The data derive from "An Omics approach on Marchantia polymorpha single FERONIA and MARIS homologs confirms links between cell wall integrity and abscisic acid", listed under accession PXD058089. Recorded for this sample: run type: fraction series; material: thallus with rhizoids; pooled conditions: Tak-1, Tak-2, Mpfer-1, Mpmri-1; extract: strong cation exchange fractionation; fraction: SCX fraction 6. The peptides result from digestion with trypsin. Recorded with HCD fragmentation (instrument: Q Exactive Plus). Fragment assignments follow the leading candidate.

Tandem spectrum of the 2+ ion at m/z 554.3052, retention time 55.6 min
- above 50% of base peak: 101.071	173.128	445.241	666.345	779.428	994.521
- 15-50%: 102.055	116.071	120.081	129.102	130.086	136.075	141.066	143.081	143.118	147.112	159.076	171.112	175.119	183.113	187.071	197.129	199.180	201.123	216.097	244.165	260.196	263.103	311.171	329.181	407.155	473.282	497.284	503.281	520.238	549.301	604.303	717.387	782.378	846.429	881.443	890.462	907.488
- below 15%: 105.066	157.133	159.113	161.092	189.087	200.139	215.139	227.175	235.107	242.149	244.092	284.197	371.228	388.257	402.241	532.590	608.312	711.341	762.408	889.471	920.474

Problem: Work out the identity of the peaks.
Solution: 147.112 -> y1, 260.196 -> y2, 388.257 -> y3, 503.281 -> y4, 666.345 -> y5, 779.428 -> y6, 907.488 -> y7, 994.521 -> y8, 201.123 -> b2, 329.181 -> b3, 129.102 -> y1-H2O, 130.086 -> y1-NH3, 371.228 -> y3-NH3, 762.408 -> y6-NH3, 889.471 -> y7-H2O, 890.462 -> y7-NH3, 445.241 -> y7-H2O^2, 183.113 -> b2-H2O, 311.171 -> b3-H2O, 173.128 -> a2, 216.097 -> internal SQ, 242.149 -> internal QL, 244.092 -> internal DQ, 407.155 -> internal YDQ, 520.238 -> internal QLYD, 101.071 -> Imm-Q, 136.075 -> Imm-Y

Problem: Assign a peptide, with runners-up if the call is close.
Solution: LSQLYDQIK (confidence 99%)

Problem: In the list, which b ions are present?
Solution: b2 and b3.

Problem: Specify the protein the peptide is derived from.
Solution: Glutamyl-tRNA(Gln) amidotransferase subunit A, chloroplastic/mitochondrial (GATA, A0A176WIP2), residues 942 to 950; it is shared, with other genes numbering 1.